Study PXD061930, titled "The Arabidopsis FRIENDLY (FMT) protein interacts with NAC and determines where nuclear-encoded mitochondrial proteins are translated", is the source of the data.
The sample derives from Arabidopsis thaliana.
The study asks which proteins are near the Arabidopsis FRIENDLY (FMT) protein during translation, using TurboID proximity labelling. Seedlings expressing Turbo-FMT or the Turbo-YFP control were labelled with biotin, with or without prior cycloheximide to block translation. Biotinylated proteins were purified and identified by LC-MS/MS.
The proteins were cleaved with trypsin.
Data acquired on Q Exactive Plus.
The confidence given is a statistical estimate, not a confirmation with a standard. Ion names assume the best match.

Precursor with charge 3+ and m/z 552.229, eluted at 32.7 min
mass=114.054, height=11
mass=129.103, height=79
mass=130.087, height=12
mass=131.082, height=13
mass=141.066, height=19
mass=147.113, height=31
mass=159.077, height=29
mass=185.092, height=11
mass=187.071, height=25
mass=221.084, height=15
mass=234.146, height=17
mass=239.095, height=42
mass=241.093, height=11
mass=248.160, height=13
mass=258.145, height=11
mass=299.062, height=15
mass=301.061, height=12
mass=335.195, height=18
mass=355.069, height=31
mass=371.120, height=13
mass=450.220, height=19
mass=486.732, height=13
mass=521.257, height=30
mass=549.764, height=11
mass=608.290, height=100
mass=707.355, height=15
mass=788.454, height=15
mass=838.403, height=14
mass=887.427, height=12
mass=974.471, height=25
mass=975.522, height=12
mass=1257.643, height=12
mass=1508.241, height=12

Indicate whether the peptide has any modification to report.
No, none to report.

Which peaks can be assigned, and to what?
147.113 → y1
234.146 → y2
335.195 → y3
450.220 → y4
521.257 → y5
608.290 → y6
707.355 → y7
187.071 → b2
129.103 → y1-18
130.087 → y1-17
159.077 → a2
258.145 → internal-VSA

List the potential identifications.
ADEGGDDSSNVSADTSK
Probability correct: 0.99

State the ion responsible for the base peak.
The signal at m/z 608.290 is annotated y6: the last 6 residues (SADTSK), charge 1+.

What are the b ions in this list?
b2.